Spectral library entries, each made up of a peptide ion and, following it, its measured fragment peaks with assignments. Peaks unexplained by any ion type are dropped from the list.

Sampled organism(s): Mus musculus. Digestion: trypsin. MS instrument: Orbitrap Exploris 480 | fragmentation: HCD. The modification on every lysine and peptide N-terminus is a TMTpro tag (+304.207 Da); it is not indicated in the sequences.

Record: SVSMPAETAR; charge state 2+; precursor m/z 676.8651
157.1095 6 y(1)-H2O
158.0934 19 y(1)-NH3
175.1201 100 y(1)
229.1310 13 y(2)-NH3
246.1578 16 y(2)
298.1416 24 PAE internal
305.2163 16 intact tag
330.1791 10 y(3)-NH3
347.2058 36 y(3)
392.2492 21 b(1)
399.1893 9 PAET internal
463.3234 6 a(2)
470.2270 6 PAETA internal
491.3176 9 b(2)
560.3391 8 b(3)-H2O
578.3513 45 b(3)
627.3138 37 y(6)-NH3
644.3396 37 y(6)
667.8622 7 parent-H2O^2
668.3633 8 parent-H2O^2+i
681.3978 16 a(4)
691.3812 9 b(4)-H2O
709.3917 59 b(4)
775.3815 18 y(7)
862.4138 23 y(8)
877.4844 15 b(6)
961.4850 20 y(9)
1006.5279 16 b(7)
Estimated confidence: 99%